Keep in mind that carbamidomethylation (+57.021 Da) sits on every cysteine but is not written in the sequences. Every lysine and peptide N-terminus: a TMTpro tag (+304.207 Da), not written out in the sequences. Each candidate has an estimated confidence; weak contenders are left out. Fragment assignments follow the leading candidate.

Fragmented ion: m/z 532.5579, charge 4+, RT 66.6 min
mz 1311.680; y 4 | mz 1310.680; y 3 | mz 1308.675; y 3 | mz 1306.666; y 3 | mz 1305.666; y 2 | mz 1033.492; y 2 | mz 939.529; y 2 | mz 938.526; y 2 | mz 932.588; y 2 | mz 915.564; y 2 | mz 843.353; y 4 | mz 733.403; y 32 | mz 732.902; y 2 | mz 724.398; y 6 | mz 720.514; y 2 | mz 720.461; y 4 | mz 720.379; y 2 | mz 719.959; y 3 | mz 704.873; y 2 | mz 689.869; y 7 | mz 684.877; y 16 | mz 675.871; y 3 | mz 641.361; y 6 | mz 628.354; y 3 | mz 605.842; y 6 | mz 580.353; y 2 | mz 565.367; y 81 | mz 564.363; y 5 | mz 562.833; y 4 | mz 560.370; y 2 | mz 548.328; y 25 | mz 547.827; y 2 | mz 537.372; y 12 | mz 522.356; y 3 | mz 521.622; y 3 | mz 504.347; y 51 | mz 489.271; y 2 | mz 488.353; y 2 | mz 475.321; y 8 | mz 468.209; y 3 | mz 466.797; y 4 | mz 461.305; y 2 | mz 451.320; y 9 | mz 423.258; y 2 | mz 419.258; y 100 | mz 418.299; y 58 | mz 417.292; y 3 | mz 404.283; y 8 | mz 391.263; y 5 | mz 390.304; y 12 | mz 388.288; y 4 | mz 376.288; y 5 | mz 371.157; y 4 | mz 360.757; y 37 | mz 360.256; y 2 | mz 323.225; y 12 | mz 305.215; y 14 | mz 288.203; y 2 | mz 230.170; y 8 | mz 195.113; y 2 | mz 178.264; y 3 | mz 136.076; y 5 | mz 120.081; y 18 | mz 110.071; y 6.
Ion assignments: 120.081 -> imm. F, 136.076 -> imm. Y, 195.113 -> int PP, 305.215 -> whole tag, 360.757 -> y3²⁺, 371.157 -> int PSAD, 390.304 -> a1, 418.299 -> b1, 451.320 -> y1, 466.797 -> y5²⁺, 468.209 -> int PPSAD, 489.271 -> y10³⁺, 521.622 -> y11³⁺, 537.372 -> a2, 548.328 -> y6²⁺, 565.367 -> b2, 605.842 -> y7²⁺, 641.361 -> y8²⁺, 675.871 -> y9-H2O²⁺, 684.877 -> y9²⁺, 724.398 -> y10-H2O²⁺, 733.403 -> y10²⁺, 915.564 -> y5-NH3, 932.588 -> y5
Leading candidate: LFPPSADYPDLRK (0.99)
Mods: only the fixed ones
Theoretical neutral mass: 2126.2021 Da
Mass error: +0.2 ppm
Explained intensity: 55%
Backbone bonds with an ion: 10 of 12
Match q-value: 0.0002
Protein: Creatine kinase S-type, mitochondrial (Ckmt2, Q6P8J7)
Location: 47-59
Neutral mass: 2126.202 Da

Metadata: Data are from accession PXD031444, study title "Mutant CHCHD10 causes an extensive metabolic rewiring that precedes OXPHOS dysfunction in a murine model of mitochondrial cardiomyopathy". This one is from Mus musculus. Proteolysis: trypsin. Spectra were recorded on Orbitrap Fusion Lumos using HCD fragmentation.